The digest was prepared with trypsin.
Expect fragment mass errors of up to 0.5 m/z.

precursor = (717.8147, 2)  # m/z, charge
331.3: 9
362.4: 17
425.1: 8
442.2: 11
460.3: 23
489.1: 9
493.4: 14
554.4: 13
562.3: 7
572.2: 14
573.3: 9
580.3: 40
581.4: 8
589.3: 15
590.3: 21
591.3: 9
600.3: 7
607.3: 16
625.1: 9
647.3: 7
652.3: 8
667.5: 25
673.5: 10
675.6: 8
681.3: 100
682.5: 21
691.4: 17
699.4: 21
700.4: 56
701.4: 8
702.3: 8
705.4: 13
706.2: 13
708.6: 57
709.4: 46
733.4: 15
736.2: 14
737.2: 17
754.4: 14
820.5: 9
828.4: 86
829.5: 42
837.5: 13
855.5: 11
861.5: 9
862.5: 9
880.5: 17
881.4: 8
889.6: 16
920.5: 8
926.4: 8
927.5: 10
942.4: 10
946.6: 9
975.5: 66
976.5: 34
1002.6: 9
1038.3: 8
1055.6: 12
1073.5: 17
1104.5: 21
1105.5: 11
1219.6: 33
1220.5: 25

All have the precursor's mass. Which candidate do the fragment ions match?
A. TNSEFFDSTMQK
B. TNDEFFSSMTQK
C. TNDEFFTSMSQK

C, that is, TNDEFFTSMSQK. Matches among the b and y ions: 3 for A, 10 for B and 16 for C.

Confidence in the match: high, 99%
Peak annotations:
362.4 y3
442.2 b4-18
460.3 b4
493.4 y4
562.3 y5-18
580.3 y5
581.4 y5 isotope
589.3 b5-18
590.3 b5-17
591.3 b5-17 isotope
607.3 b5
667.5 y11^2
681.3 y6
708.6 precursor-18^2
754.4 b6
828.4 y7
829.5 y7 isotope
855.5 b7
942.4 b8
975.5 y8
976.5 y8 isotope
1073.5 b9
1104.5 y9
1105.5 y9 isotope
1219.6 y10
1220.5 y10 isotope